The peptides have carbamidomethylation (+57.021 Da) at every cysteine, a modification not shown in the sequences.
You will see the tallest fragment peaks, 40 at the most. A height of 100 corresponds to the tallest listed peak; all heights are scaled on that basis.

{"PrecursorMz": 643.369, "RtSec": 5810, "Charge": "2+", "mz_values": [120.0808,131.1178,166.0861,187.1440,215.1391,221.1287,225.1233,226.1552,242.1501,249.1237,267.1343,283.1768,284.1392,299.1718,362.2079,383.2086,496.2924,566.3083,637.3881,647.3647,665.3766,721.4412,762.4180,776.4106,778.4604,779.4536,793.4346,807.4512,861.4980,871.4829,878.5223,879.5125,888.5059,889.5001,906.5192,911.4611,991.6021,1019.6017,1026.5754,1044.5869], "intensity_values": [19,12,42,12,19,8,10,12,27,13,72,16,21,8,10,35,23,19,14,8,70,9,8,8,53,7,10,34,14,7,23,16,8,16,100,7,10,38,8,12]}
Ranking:
1. IQGPKPWVLTF: high
Calculated mass: 1284.7230 Da; Bonds covered: 7 of 10; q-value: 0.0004; Specificity: one end was not made by the enzyme; Residues whose order the peaks leave open: I1-Q2, P4-K5, P6-W7
Fragment annotation: Imm-F at 120.0808; y1 at 166.0861; int LT-CO at 187.1440; int LT at 215.1391; b2-NH3 at 225.1233; int PK at 226.1552; b2 at 242.1501; y2-H2O at 249.1237; y2 at 267.1343; int GPK at 283.1768; int PW at 284.1392; b3 at 299.1718; y3-H2O at 362.2079; int PWV at 383.2086; int PWVL at 496.2924; int PKPWVL at 721.4412; y6 at 762.4180; a7 at 779.4536; b7 at 807.4512; a8 at 878.5223; b8-H2O at 888.5059; b8-NH3 at 889.5001; b8 at 906.5192; a9 at 991.6021; b9 at 1019.6017; y9-H2O at 1026.5754; y9 at 1044.5869

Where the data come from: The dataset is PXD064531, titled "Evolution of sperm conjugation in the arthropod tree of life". Peptides were generated by digestion with trypsin. MS used: Orbitrap Fusion Lumos.